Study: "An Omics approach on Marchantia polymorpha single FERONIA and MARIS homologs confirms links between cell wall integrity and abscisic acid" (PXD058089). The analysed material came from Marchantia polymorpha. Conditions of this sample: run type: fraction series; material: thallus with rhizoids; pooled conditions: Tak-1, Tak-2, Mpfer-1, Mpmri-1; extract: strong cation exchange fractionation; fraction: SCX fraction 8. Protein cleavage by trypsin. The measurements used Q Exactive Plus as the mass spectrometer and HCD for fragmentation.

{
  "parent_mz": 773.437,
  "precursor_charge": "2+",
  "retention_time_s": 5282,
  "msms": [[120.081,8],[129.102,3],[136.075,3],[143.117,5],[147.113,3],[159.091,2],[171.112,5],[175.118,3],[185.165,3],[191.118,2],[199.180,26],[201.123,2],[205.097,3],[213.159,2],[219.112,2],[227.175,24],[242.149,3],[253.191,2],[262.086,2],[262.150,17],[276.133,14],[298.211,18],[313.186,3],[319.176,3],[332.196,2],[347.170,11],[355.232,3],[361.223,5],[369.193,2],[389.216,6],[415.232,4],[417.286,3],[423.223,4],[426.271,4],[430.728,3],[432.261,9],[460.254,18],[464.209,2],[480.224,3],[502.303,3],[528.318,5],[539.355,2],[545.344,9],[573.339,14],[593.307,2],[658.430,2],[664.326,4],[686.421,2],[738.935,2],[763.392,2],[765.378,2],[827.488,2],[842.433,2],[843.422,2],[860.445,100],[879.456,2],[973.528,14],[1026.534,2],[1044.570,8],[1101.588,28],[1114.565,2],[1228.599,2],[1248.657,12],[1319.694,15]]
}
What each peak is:
175.118  y1
262.150  y2
464.209  y4
664.326  y6
763.392  y7
860.445  y8
430.728  y8++
973.528  y9
1044.570  y10
1101.588  y11
1248.657  y12
1319.694  y13
227.175  b2
298.211  b3
502.303  b5
573.339  b6
686.421  b7
842.433  y8-H2O
843.422  y8-NH3
199.180  a2
545.344  a6
658.430  a7
191.118  internal-AF-CO
201.123  internal-SI
205.097  internal-FG
219.112  internal-AF
242.149  internal-GAI
276.133  internal-AFG
332.196  internal-IAF
347.170  internal-AFGA
389.216  internal-IAFG
120.081  Imm-F
Sequences that fit:
- LIAFGAIPVSISDSR	high
Modifications: none
Formula: C70H116N18O21
Calculated monoisotopic mass: 1544.8562 Da
Bonds covered: 11 of 14
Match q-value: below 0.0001
Order not shown by the fragments: S10-I11, S12-D13